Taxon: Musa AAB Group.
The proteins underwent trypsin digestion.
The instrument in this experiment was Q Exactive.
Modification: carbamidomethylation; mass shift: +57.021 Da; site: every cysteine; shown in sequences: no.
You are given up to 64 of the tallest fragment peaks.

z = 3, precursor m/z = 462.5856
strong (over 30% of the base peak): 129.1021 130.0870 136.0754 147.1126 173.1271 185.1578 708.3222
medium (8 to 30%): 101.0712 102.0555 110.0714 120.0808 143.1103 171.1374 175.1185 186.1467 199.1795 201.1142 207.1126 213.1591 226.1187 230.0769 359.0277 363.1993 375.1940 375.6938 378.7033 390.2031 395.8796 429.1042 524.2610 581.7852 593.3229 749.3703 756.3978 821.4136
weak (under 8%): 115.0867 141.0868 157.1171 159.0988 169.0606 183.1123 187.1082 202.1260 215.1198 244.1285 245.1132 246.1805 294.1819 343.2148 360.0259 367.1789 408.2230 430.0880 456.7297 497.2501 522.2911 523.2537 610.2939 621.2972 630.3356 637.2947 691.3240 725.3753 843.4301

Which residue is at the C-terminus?
Lysine, symbol K.

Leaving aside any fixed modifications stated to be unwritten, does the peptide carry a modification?
No, none to report.

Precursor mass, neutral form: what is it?
1384.735 Da, the result of (m/z minus 1.00728) times 3.

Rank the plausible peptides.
{"TVKDVSPHEFVK": 0.99}

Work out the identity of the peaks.
147.1126: y1 +K, 246.1805: y2 +V, 522.2911: y4 +EF, 756.3978: y6 +PH, 378.7033: y6(2+), 843.4301: y7 +S, 593.3229: y10(2+) +KDV, 395.8796: y10(3+), 630.3356: b6, 497.2501: b9(2+) +PHE, 129.1021: y1-18, 130.0870: y1-17, 183.1123: b2-18, 173.1271: a2, 610.2939: internal PHEFV, 102.0555: Imm-E, 110.0714: Imm-H, 120.0808: Imm-F